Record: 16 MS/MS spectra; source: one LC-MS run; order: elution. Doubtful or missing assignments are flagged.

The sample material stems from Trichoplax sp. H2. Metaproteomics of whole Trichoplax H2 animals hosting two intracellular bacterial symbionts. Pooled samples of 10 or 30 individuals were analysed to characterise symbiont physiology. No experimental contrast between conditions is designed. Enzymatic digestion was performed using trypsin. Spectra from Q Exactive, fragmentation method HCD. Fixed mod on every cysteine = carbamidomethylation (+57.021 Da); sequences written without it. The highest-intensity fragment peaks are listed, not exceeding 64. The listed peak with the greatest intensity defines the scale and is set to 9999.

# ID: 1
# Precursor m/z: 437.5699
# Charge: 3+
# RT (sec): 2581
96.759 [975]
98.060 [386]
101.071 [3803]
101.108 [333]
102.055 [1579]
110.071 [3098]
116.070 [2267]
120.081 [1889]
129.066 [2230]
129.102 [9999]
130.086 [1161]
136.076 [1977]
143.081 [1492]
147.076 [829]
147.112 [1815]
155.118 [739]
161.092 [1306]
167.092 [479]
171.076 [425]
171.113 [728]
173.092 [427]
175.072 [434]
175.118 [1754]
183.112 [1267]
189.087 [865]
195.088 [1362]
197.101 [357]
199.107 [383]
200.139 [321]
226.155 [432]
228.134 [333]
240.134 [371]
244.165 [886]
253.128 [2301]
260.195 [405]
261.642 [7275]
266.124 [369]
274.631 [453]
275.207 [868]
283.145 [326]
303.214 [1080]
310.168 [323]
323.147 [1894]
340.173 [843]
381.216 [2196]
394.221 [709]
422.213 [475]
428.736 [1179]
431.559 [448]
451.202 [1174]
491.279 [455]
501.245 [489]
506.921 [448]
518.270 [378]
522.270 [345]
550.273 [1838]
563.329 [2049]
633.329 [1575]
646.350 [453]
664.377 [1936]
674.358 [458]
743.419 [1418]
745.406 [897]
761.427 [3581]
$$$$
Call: GAGHQVPTYRPK
Match probability: 0.99
Marked peaks: y1+ = 147.112; y2+ = 244.165; y4+ = 563.329; y5+ = 664.377; y6+ = 761.427; y6++ = 381.216; b2+ = 129.066; b4+ = 323.147; b5+ = 451.202; b6+ = 550.273; y1-H2O+ = 129.102; y1-NH3+ = 130.086; y2-H2O+ = 226.155; y6-H2O+ = 743.419; a2+ = 101.071; int AGH = 266.124; int GHQV = 422.213; int PTYR = 518.270; immonium K = 101.108; immonium H = 110.071; immonium Y = 136.076

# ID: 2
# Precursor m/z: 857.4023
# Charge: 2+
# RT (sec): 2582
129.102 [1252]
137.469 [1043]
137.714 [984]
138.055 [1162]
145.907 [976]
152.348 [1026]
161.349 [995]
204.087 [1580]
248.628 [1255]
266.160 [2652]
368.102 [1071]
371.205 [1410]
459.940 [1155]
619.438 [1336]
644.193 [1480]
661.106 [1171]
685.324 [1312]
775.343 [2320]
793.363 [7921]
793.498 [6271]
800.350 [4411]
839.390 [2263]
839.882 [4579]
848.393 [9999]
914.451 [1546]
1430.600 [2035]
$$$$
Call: EVQRGDDMVNAGASHK
Match probability: 0.60
Marked peaks: y3+ = 371.205; y9+ = 914.451; b6+ = 685.324; b7+ = 800.350; y1-H2O+ = 129.102; y2-H2O+ = 266.160; b15-H2O++ = 775.343; p-H2O++ = 848.393

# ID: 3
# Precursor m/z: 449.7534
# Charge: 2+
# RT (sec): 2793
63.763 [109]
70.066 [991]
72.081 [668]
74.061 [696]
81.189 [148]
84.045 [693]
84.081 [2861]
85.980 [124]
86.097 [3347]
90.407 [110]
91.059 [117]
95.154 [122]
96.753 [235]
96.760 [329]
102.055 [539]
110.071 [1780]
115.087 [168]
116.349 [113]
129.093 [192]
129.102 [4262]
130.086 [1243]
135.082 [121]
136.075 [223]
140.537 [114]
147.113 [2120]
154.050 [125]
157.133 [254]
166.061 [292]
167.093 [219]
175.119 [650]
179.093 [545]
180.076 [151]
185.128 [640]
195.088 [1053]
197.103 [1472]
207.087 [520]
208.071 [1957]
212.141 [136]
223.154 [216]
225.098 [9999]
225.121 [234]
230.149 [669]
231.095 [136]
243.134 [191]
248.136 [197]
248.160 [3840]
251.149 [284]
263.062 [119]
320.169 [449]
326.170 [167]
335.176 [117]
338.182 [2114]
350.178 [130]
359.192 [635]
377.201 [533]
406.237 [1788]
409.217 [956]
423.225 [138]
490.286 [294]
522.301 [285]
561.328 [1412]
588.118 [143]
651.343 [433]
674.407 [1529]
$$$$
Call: SHIALETK
Match probability: 0.99
Marked peaks: y1+ = 147.113; y2+ = 248.160; y3+ = 377.201; y4+ = 490.286; y5+ = 561.328; y6+ = 674.407; y7++ = 406.237; b2+ = 225.098; b3+ = 338.182; b4+ = 409.217; b5+ = 522.301; b6+ = 651.343; y1-H2O+ = 129.102; y1-NH3+ = 130.086; y2-H2O+ = 230.149; y3-H2O+ = 359.192; b2-H2O+ = 207.087; b3-H2O+ = 320.169; a2+ = 197.103; int IA-CO = 157.133; int IA = 185.128; int HI-CO = 223.154; int LE = 243.134; int HI = 251.149; immonium T = 74.061; immonium E-H2O = 84.045; immonium K-NH3 = 84.081; immonium L/I = 86.097; immonium E = 102.055; immonium H = 110.071

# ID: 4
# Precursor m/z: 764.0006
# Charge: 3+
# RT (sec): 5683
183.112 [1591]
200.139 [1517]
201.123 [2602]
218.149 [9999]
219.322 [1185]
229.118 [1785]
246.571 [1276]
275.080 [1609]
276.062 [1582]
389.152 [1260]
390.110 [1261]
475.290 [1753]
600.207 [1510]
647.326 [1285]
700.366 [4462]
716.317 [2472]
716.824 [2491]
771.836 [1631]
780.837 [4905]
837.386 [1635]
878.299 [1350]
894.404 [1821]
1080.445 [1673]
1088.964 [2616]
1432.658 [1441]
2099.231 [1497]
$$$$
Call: IDCNNLETTSDDHQLNSDAK
Match probability: 0.90
Marked peaks: y2+ = 218.149; y6+ = 647.326; y13++ = 716.317; y14++ = 780.837; y15++ = 837.386; y16++ = 894.404; y19++ = 1088.964; b2+ = 229.118; b3+ = 389.152; y2-H2O+ = 200.139; y14-H2O++ = 771.836; y19-NH3++ = 1080.445; b5-NH3+ = 600.207; a2+ = 201.123; int CN = 275.080; int DC = 276.062; int DCN = 390.110; y13++ iso1 = 716.824

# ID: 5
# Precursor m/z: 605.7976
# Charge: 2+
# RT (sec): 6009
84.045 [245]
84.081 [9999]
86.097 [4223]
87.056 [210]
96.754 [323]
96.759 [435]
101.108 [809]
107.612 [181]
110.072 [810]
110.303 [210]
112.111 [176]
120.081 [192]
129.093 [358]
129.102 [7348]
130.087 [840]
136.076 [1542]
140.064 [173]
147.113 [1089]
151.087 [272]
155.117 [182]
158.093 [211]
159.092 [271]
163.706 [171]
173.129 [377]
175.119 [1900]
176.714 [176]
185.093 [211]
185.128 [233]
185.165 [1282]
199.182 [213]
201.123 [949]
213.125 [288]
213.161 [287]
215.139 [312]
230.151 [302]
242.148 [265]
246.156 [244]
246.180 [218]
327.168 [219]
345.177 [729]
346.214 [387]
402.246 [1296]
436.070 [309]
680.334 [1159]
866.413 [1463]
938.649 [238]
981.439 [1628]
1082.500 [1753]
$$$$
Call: KTDWYDNIR
Match probability: 0.99
Marked peaks: y1+ = 175.119; y3+ = 402.246; y5+ = 680.334; y6+ = 866.413; y7+ = 981.439; y8+ = 1082.500; b2+ = 230.151; b3+ = 345.177; y1-NH3+ = 158.093; b2-NH3+ = 213.125; b3-H2O+ = 327.168; a1+ = 101.108; immonium K-NH3 = 84.081; immonium L/I = 86.097; immonium N = 87.056; immonium Y = 136.076; immonium W = 159.092

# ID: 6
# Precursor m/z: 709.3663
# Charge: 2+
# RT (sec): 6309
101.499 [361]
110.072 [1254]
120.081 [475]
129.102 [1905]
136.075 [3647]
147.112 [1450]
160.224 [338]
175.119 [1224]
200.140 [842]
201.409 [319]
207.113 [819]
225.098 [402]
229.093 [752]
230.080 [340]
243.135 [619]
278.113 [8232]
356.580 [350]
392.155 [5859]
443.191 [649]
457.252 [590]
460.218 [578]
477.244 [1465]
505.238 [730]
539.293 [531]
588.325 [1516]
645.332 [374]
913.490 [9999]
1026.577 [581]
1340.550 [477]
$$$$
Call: YNNIPLDGRPMK
Match probability: 0.90
Marked peaks: y1+ = 147.112; y5+ = 588.325; y8+ = 913.490; y8++ = 457.252; y9+ = 1026.577; b2+ = 278.113; b3+ = 392.155; b4+ = 505.238; y1-H2O+ = 129.102; a4+ = 477.244; int NN = 229.093; int PLDGR = 539.293; immonium Y = 136.075

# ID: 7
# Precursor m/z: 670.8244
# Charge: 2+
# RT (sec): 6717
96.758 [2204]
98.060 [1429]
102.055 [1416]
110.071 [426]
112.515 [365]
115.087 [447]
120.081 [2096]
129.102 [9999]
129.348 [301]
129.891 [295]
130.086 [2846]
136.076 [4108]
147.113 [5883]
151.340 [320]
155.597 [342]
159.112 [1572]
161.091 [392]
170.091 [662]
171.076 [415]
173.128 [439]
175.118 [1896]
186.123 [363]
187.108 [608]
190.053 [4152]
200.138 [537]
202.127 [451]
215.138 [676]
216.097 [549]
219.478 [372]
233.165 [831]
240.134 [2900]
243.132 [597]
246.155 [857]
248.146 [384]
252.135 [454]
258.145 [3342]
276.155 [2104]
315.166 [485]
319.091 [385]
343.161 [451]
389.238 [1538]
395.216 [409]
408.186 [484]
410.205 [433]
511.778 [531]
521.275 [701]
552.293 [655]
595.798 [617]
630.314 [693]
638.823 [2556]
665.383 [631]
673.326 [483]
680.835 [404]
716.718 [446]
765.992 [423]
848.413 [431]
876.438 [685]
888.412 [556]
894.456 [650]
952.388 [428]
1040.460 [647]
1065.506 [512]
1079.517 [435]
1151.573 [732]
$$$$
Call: (+42.01)-M(+15.99)EKNDLYLEK
Match probability: 0.99
Marked peaks: y1+ = 147.113; y2+ = 276.155; y3+ = 389.238; y4+ = 552.293; y5+ = 665.383; y7+ = 894.456; y8++ = 511.778; y9+ = 1151.573; b1+ = 190.053; b2+ = 319.091; b8+ = 1065.506; y1-H2O+ = 129.102; y1-NH3+ = 130.086; y2-H2O+ = 258.145; y7-H2O+ = 876.438; b7-CH4SO+ = 888.412; p-CH4SO++ = 638.823; int NDL = 343.161; immonium E = 102.055; immonium Y = 136.076

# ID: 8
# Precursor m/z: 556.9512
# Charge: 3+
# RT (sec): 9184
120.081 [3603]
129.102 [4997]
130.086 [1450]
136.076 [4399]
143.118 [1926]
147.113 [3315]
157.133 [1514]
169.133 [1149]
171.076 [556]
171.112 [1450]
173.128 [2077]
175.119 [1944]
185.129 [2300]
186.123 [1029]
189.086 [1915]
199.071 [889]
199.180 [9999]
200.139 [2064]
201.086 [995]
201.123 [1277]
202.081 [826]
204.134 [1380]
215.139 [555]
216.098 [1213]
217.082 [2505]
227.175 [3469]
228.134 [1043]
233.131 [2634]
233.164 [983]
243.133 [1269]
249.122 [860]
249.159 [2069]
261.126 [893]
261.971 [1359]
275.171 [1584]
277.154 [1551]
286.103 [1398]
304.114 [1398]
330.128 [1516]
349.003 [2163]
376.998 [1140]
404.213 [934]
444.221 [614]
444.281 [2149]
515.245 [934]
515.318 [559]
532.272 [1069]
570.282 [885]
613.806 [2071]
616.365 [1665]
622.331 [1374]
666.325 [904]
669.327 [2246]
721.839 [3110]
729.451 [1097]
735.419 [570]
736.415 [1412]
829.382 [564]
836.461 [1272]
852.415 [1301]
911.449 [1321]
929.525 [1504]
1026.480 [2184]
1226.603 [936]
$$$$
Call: LLSESLDELHQEAGK
Match probability: 0.99
Marked peaks: y1+ = 147.113; y2+ = 204.134; y3+ = 275.171; y4+ = 404.213; y5+ = 532.272; y6+ = 669.327; y8+ = 911.449; y9+ = 1026.480; y10++ = 570.282; y11+ = 1226.603; y11++ = 613.806; y13++ = 721.839; b2+ = 227.175; y1-H2O+ = 129.102; y1-NH3+ = 130.086; y2-H2O+ = 186.123; y5-NH3+ = 515.245; a2+ = 199.180; int SES-H2O = 286.103; int SES = 304.114

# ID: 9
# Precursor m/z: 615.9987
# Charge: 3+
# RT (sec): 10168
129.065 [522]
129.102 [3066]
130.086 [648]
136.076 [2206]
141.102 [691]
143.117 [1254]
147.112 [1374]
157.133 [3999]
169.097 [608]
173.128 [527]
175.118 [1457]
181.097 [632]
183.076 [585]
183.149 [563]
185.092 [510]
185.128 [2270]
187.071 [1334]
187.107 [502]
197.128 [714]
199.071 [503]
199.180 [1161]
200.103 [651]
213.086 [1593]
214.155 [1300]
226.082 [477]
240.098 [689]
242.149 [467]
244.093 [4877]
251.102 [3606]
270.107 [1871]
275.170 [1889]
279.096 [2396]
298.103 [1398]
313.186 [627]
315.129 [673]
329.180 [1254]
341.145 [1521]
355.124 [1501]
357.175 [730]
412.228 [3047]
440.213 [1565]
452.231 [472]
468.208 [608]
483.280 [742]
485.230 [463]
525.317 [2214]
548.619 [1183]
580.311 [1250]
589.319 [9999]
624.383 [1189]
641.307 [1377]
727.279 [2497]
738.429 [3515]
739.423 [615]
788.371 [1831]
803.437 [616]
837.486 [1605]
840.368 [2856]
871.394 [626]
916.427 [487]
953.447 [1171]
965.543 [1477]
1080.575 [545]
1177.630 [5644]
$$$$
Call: LAQDAGIPDGAVNVIHGAK
Match probability: 0.99
Marked peaks: y1+ = 147.112; y3+ = 275.170; y4+ = 412.228; y5+ = 525.317; y6+ = 624.383; y7+ = 738.429; y8+ = 837.486; y10+ = 965.543; y10++ = 483.280; y11+ = 1080.575; y12+ = 1177.630; y12++ = 589.319; b2+ = 185.128; b3+ = 313.186; y1-H2O+ = 129.102; y1-NH3+ = 130.086; y12-H2O++ = 580.311; a2+ = 157.133; int AG = 129.065; int PD-CO = 185.092; int DA = 187.071; int AQ = 200.103; int PD = 213.086; int AGI = 242.149; int QD = 244.093; int PDG = 270.107; int AQD = 315.129; int PDGA = 341.145; int DAGI = 357.175; int PDGAV = 440.213

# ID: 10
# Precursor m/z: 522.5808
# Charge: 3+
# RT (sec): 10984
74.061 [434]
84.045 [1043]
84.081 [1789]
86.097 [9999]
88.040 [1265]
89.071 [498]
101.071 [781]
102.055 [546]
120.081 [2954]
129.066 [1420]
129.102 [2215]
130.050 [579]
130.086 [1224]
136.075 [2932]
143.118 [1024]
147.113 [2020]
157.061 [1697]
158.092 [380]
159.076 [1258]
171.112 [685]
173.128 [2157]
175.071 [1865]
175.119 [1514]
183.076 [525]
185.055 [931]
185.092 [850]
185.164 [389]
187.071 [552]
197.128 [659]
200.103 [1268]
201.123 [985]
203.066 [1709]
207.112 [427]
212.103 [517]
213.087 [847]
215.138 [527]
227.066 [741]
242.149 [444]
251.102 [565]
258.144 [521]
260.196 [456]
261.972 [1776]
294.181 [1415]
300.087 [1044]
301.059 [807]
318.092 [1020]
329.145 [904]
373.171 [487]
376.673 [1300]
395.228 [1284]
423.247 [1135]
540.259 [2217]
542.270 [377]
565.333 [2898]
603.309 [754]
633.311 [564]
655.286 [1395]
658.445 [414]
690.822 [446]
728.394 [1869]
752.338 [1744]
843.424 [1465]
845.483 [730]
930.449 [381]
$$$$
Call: AQEISGLDPDYAMR
Match probability: 0.90
Marked peaks: y1+ = 175.119; y4+ = 540.259; y5+ = 655.286; y6+ = 752.338; y6++ = 376.673; b2+ = 200.103; b3+ = 329.145; y1-NH3+ = 158.092; b2-NH3+ = 183.076; int ISG = 258.144; int SGLD = 373.171; immonium E-H2O = 84.045; immonium L/I = 86.097; immonium D = 88.040; immonium Q = 101.071; immonium E = 102.055; immonium Y = 136.075

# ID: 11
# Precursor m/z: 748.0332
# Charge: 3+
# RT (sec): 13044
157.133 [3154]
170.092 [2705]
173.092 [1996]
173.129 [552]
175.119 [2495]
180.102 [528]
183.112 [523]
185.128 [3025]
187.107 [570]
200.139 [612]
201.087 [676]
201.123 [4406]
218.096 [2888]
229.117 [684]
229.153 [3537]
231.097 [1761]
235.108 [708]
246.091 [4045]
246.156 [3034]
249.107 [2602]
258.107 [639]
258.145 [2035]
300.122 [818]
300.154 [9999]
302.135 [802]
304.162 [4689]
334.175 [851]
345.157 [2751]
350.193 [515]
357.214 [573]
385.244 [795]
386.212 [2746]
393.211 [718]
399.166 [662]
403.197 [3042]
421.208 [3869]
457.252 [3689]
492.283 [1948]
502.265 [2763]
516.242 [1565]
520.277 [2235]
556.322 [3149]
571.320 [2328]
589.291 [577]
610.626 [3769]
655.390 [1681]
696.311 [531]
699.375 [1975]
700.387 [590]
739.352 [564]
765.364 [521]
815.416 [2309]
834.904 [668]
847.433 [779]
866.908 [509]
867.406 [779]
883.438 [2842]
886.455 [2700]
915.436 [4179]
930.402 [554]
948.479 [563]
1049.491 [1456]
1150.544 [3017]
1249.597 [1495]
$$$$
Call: ALDIPPM(+15.99)LDAEDISTKPDER
Match probability: 0.90
Marked peaks: y1+ = 175.119; y2+ = 304.162; y4+ = 516.242; y15++ = 866.908; y16++ = 915.436; b2+ = 185.128; b3+ = 300.154; y15-CH4SO++ = 834.904; y16-CH4SO++ = 883.438; b5-H2O+ = 492.283; a2+ = 157.133; y15++ iso1 = 867.406

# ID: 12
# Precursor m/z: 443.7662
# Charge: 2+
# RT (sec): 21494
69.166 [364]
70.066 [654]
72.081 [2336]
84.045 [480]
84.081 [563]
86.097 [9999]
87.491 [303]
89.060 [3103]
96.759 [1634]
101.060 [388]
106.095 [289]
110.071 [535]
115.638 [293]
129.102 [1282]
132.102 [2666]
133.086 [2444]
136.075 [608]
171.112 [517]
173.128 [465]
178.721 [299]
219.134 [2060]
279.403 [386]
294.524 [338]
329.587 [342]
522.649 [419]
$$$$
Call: LGLGLDVSL
Match probability: 0.90
Marked peaks: y1+ = 132.102; y2+ = 219.134; b2+ = 171.112; immonium V = 72.081; immonium L/I = 86.097

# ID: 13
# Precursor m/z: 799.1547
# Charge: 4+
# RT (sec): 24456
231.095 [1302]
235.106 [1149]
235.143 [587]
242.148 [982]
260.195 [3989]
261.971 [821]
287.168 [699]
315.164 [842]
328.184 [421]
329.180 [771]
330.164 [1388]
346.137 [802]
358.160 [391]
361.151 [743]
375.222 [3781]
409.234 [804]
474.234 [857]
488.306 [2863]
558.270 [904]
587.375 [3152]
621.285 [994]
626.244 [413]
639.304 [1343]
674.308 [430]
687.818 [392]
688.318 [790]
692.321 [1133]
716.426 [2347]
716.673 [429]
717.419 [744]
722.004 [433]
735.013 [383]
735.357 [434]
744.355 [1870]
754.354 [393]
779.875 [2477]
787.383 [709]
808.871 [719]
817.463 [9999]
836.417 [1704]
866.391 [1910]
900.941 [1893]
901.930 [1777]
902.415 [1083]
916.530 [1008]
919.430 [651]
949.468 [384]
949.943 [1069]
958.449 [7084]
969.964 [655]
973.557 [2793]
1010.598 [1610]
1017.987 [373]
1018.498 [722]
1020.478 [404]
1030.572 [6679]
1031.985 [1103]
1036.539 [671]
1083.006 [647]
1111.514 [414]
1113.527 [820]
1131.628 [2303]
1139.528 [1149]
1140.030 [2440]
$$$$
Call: LAGSYEALKGGHSSEALEDFTGGVTEVIDLK
Match probability: 0.99
Marked peaks: y2+ = 260.195; y3+ = 375.222; y4+ = 488.306; y5+ = 587.375; y7+ = 817.463; y7++ = 409.234; y8+ = 916.530; y9+ = 973.557; y10+ = 1030.572; y11+ = 1131.628; y21+++ = 735.357; b3+ = 242.148; b4+ = 329.180; b6+ = 621.285; b7+ = 692.321; b15++ = 744.355; b16++ = 779.875; b17++ = 836.417; b18++ = 900.941; b19++ = 958.449; b19+++ = 639.304; b20++ = 1031.985; b21+++ = 722.004; b23++ = 1139.528; b5-H2O+ = 474.234; b7-H2O+ = 674.308; b19-NH3++ = 949.943; int TE = 231.095; int TGGV = 315.164; int VID = 328.184; int VTE = 330.164; int LED = 358.160; b23++ iso1 = 1140.030

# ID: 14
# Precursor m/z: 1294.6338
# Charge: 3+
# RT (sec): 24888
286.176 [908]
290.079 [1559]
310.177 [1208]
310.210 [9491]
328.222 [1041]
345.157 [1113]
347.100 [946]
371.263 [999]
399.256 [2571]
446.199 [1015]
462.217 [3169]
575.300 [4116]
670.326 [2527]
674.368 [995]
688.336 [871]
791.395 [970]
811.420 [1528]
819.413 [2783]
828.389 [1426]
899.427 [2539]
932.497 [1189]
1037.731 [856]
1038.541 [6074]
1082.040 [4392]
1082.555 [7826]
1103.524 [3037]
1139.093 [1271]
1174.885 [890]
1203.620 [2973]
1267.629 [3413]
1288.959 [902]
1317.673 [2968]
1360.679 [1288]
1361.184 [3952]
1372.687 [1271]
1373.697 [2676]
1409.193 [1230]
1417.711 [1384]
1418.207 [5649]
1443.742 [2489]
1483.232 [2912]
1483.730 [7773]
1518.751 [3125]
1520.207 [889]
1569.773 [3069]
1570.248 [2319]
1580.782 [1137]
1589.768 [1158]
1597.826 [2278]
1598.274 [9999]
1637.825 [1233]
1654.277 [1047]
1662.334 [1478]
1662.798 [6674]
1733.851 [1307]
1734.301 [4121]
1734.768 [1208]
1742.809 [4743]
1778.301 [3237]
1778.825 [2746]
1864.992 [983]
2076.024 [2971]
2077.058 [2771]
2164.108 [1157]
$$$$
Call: LTLACEGTAMNSVEELSPDILGHAGLVYEHVLGEEK
Match probability: 0.99
Marked peaks: y4+ = 462.217; y5+ = 575.300; y6+ = 674.368; y7+ = 811.420; y9+ = 1103.524; y12+ = 1372.687; y13+ = 1443.742; y14+ = 1580.782; y15+ = 1637.825; y15++ = 819.413; y17++ = 932.497; y19+ = 2076.024; y19++ = 1038.541; y20++ = 1082.040; y23++ = 1267.629; y25++ = 1360.679; y26++ = 1417.711; y27++ = 1483.232; y28++ = 1518.751; y31++ = 1662.334; b3+ = 328.222; b4+ = 399.256; b6+ = 688.336; b31++ = 1654.277; y16-NH3+ = 1733.851; y26-NH3++ = 1409.193; b3-H2O+ = 310.210; b6-H2O+ = 670.326; b8-H2O+ = 828.389; b9-H2O+ = 899.427; a4+ = 371.263; p-NH3+++ = 1288.959; int TLA = 286.176; int CE = 290.079; int LAC = 345.157; int CEG = 347.100; y25++ iso1 = 1361.184; y27++ iso1 = 1483.730

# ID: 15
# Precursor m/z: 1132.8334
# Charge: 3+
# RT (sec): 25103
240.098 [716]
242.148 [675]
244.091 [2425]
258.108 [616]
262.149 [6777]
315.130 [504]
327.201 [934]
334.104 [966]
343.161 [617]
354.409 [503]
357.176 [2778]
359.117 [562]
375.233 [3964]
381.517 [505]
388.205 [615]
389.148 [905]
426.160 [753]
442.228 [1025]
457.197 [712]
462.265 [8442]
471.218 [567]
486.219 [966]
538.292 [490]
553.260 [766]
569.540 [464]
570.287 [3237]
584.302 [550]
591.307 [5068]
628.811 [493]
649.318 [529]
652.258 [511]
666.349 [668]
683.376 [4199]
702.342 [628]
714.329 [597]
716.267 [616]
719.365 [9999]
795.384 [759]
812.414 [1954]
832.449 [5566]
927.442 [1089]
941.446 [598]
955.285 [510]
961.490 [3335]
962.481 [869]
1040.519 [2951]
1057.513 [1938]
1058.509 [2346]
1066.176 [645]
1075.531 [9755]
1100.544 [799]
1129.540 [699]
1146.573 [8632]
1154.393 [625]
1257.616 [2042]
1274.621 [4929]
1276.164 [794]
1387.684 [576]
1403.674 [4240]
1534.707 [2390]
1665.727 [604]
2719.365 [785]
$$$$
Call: VNIDQIEDLQDDMSDMMEQANEIQESLSR
Match probability: 0.99
Marked peaks: y2+ = 262.149; y3+ = 375.233; y4+ = 462.265; y5+ = 591.307; y6+ = 719.365; y7+ = 832.449; y8+ = 961.490; y9+ = 1075.531; y10+ = 1146.573; y11+ = 1274.621; y12+ = 1403.674; y12++ = 702.342; y13+ = 1534.707; y14+ = 1665.727; b3+ = 327.201; b4+ = 442.228; b5+ = 570.287; b6+ = 683.376; b7+ = 812.414; b8+ = 927.442; b9+ = 1040.519; y9-H2O+ = 1057.513; y9-NH3+ = 1058.509; y10-NH3+ = 1129.540; y11-NH3+ = 1257.616; y11-H2O++ = 628.811; b5-NH3+ = 553.260; b6-NH3+ = 666.349; b7-NH3+ = 795.384; int EQ-H2O = 240.098; int QI = 242.148; int DQ = 244.091; int EQ = 258.108; int ANE = 315.130; int DMS = 334.104; int NID = 343.161; int IDQ = 357.176; int QDD = 359.117; int MEQ = 389.148; int NIDQ = 471.218; int DQIE = 486.219

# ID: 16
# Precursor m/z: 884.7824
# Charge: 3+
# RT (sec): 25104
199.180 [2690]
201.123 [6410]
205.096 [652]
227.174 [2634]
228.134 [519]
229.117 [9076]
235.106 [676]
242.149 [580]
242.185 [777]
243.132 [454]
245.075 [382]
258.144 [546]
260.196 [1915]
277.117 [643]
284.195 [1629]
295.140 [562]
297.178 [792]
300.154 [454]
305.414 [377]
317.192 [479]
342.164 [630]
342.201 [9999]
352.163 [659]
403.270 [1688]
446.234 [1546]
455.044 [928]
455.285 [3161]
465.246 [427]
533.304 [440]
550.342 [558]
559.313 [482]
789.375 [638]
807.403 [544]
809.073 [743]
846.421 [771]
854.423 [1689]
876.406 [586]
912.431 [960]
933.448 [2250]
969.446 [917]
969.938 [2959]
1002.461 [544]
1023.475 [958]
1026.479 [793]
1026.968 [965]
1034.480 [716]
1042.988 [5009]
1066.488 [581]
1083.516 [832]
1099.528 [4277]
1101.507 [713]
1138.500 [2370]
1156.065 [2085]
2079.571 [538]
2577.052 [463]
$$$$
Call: DLLILFDDFSHASQQIYRDDIK
Match probability: 0.90
Marked peaks: y2+ = 260.196; y14++ = 854.423; y16++ = 969.446; y17++ = 1042.988; y18++ = 1099.528; y19++ = 1156.065; b2+ = 229.117; b3+ = 342.201; b4+ = 455.285; y2-H2O+ = 242.185; y17-NH3++ = 1034.480; a2+ = 201.123; int LL-CO = 199.180; int LL = 227.174; int FS = 235.106; int QI = 242.149